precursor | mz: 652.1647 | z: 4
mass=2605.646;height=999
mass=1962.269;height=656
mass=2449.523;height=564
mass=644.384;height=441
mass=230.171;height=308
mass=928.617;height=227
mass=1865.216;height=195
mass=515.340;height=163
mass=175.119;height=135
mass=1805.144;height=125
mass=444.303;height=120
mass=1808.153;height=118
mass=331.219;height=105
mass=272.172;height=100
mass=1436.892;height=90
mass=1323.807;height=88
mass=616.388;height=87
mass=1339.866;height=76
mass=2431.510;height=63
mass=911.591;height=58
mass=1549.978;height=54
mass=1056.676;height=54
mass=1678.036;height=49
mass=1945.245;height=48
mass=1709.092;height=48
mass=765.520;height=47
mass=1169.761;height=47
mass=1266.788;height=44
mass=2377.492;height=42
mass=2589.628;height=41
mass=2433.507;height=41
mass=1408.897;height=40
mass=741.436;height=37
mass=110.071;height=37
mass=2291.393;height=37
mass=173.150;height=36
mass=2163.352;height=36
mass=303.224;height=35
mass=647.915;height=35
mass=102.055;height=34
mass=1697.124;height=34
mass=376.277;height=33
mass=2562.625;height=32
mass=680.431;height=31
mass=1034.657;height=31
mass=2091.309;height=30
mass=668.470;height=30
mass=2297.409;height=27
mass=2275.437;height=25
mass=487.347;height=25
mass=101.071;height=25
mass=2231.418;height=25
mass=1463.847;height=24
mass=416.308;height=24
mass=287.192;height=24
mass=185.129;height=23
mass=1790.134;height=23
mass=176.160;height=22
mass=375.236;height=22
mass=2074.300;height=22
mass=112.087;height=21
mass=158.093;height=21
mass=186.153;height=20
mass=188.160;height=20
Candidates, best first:
  (tmt)-TLAEPPAK(tmt)GLLQPVK(tmt)LSR 99%
Modifications: a TMT 6/10/11-plex tag on the N-terminus, a TMT 6/10/11-plex tag on K8 and a TMT 6/10/11-plex tag on K15
Molecular formula: C111[13C]12H212N27[15N]3O30
Monoisotopic mass: 2604.6299 Da
Precursor error: -0.1 ppm
Share of listed intensity explained: 74%
Backbone bonds with an ion: 13 of 17
Stretches of unproven order: P6-A7, P13-K15, L16-S17
Peak identities: 175.119 is y1, 375.236 is y3, 928.617 is y6, 1056.676 is y7, 1169.761 is y8, 1339.866 is y10, 1697.124 is y11, 1865.216 is y13, 1962.269 is y14, 2091.309 is y15, 2275.437 is y17, 331.219 is b1, 444.303 is b2, 515.340 is b3, 644.384 is b4, 741.436 is b5, 1266.788 is b8, 1323.807 is b9, 1436.892 is b10, 1549.978 is b11, 1678.036 is b12, 2231.418 is b15, 158.093 is y1-NH3, 911.591 is y6-NH3, 1945.245 is y14-NH3, 2074.300 is y15-NH3, 303.224 is a1, 416.308 is a2, 487.347 is a3, 616.388 is a4, 1408.897 is a10, 647.915 is precursor-NH3++++, 2605.646 is precursor, 185.129 is LA internal, 680.431 is PPAK(tmt)G internal, 101.071 is Q immonium, 102.055 is E immonium, 112.087 is R-NH3 immonium, 230.171 is intact tag

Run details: Material from Homo sapiens was analysed. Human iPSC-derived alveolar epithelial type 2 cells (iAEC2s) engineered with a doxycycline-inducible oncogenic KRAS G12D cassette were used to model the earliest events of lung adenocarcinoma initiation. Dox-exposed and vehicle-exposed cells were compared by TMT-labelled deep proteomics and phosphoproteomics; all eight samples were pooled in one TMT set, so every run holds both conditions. The sample: strain: iPSC line with NKX2-1 GFP and SFTPC tdTomato reporters; material: iPSC-derived alveolar epithelial type 2 cells; genotype: doxycycline-inducible KRAS G12D in AAVS1; extract: whole proteome; tmt mix: doxycycline vs vehicle. Protease: trypsin. Instrument for these spectra: Q Exactive HF-X. Fragment m/z values are singly charged equivalents where a charge could be assigned, and as recorded otherwise.